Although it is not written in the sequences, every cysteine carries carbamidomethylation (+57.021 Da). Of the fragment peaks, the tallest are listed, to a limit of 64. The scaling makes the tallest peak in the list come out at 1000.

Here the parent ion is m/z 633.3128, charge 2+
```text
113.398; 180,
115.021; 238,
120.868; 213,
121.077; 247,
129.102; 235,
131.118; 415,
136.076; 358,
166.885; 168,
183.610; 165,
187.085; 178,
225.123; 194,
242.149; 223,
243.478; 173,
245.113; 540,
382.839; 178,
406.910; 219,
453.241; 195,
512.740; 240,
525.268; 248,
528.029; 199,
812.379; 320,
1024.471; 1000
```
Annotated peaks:
- y5, 525.268
- y7, 812.379
- y9, 1024.471
- y9++, 512.740
- b2, 242.149
- y1-H2O, 129.102
- b2-NH3, 225.123
- Y immonium, 136.076
Best candidate: IQPDTWSGAYK
Confidence: 0.90
Runners-up: -
Modifications: none | Error: +1.8 ppm | Share of listed intensity explained: 46% | Backbone bonds with an ion: 3 of 10 | Source protein: GS catalytic domain-containing protein (LOC112282347, A0A2K1LAP0) | Measured neutral mass: 1264.611 Da

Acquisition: Taxonomy: Physcomitrium patens. Experimental condition: material: protonema; treatment: low light; mixed genotypes: wild type background (plastid roGFP2 sensor line) and gr1 knockout. The digesting enzyme was trypsin. Fragment spectra were generated by HCD and measured on Q Exactive.